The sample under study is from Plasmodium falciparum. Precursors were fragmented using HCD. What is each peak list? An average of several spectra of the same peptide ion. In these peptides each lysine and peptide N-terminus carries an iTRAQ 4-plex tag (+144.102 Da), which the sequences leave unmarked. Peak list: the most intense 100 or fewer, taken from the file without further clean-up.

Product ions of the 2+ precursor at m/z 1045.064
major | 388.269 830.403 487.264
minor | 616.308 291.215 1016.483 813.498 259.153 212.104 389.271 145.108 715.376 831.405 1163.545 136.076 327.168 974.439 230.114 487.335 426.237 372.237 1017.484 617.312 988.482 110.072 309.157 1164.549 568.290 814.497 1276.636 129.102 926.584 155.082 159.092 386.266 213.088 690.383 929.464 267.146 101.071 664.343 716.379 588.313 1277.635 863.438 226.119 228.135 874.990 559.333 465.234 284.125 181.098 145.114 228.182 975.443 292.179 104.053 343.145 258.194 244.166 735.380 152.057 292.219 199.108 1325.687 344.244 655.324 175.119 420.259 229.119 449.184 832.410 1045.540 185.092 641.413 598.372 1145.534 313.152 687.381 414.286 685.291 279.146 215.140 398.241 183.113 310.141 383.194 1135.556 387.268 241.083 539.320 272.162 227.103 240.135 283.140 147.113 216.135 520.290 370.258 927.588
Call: NIDEVDWFLPTQVPK [0.99]
Stretches of unproven order: P10-Q12
Ions assigned:
y_1+: 291.215
y_2+: 388.269
y_3+: 487.335
y_6+: 813.498
y_7+: 926.584
b_1+: 259.153
b_2+: 372.237
b_3+: 487.264
b_4+: 616.308
b_5+: 715.376
b_6+: 830.403
b_7+: 1016.483
b_8+: 1163.545
b_9+: 1276.636
y_2-H2O+: 370.258
y_4-NH3+: 598.372
b_8-H2O+: 1145.534
a_2+: 344.244
a_4+: 588.313
a_5+: 687.381
a_7+: 988.482
a_8+: 1135.556
int(PT-H2O): 181.098
int(PT): 199.108
int(TQ-H2O): 212.104
int(QV): 228.135
int(ID): 229.119
int(TQ): 230.114
int(PTQ-H2O): 309.157
int(PTQ): 327.168
int(PTQV): 426.237
int(DWF): 449.184
imm Q: 101.071
imm W: 159.092
whole tag: 145.108
y_1+ M+1: 292.219
y_2+ M+1: 389.271
b_4+ M+1: 617.312
b_5+ M+1: 716.379
y_6+ M+1: 814.497
b_6+ M+1: 831.405
b_6+ M+2: 832.410
y_7+ M+1: 927.588
b_7+ M+1: 1017.484
b_8+ M+1: 1164.549
b_9+ M+1: 1277.635